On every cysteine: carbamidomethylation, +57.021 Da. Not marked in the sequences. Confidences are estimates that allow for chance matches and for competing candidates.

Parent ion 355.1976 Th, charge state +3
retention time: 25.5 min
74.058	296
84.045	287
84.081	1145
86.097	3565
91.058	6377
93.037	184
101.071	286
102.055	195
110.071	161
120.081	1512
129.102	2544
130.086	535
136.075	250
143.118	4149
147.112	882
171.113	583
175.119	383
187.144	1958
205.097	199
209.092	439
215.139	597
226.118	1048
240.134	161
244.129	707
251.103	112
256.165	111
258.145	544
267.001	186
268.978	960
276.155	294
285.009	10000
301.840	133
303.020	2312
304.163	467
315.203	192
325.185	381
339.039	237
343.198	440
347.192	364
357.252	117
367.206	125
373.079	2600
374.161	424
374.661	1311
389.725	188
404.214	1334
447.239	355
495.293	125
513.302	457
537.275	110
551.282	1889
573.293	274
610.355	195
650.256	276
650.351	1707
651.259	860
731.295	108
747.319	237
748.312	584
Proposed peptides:
#1 GLDKVFGAEK [99%]
Mods: none | Molecular formula: C48H78N12O15 | Calculated mass: 1062.5710 Da | Matched intensity: 40% | Cleavages seen: 8 of 9 | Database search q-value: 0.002 | Residues whose order the peaks leave open: G1-L2
Matched peaks: [(84.045, "Imm-E-H2O"), (84.081, "Imm-K-NH3"), (86.097, "Imm-L/I"), (102.055, "Imm-E"), (120.081, "Imm-F"), (129.102, "y1-H2O"), (130.086, "y1-NH3"), (143.118, "a2"), (147.112, "y1"), (171.113, "b2"), (258.145, "a3"), (276.155, "y2"), (304.163, "int(VFG)"), (343.198, "int(DKV)"), (347.192, "y3"), (389.725, "y7++"), (404.214, "y4"), (447.239, "y8++"), (495.293, "b5-H2O"), (513.302, "b5"), (551.282, "y5"), (650.351, "y6")]

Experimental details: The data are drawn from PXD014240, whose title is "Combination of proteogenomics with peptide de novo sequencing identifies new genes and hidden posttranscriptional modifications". The sample was prepared from Sordaria macrospora. The sample: strain: R19027 (wild type); genotype: wild type; genome: PRJNA391581; material: mycelium; time: 7 days; medium: BMM liquid medium; method: trypsin digestion, pH 8. The proteins were cleaved with trypsin.